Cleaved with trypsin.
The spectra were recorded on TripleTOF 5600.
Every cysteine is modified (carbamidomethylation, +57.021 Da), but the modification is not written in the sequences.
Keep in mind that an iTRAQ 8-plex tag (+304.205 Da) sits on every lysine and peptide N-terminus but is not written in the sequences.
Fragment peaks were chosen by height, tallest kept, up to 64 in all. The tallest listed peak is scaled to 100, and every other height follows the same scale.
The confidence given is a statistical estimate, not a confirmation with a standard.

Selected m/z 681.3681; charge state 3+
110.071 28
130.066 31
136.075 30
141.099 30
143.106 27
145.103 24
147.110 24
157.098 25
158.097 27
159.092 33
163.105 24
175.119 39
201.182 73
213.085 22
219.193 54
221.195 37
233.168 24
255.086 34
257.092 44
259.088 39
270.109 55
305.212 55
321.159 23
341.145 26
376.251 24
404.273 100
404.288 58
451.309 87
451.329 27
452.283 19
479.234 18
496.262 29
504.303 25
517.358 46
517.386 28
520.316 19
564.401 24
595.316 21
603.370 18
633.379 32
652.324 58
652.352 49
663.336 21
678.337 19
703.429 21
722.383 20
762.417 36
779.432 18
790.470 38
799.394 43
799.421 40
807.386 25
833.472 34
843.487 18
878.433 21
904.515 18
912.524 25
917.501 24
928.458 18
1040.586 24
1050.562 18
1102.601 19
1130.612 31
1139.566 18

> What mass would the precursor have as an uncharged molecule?
The m/z less the proton mass (1.00728), all multiplied by 3, is 2041.082 Da.

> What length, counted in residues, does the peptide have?
Residue count: 16.

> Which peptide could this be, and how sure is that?
VIWSPDGALFGVAYSR - very high

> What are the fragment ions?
{"136.075": "imm(Y)", "159.092": "imm(W)", "175.119": "y1", "305.212": "cleaved tag", "404.288": "b1", "479.234": "y4-17", "517.358": "b2", "595.316": "y5", "652.352": "y6", "790.470": "b4", "799.421": "y7", "1130.612": "b8"}

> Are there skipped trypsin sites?
Missed cleavages: none.

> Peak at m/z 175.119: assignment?
The signal at m/z 175.119 is annotated y1: the last residue (R), charge 1+.

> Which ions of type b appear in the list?
b1, b2, b4 and b8.

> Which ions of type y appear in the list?
y1, y5, y6 and y7.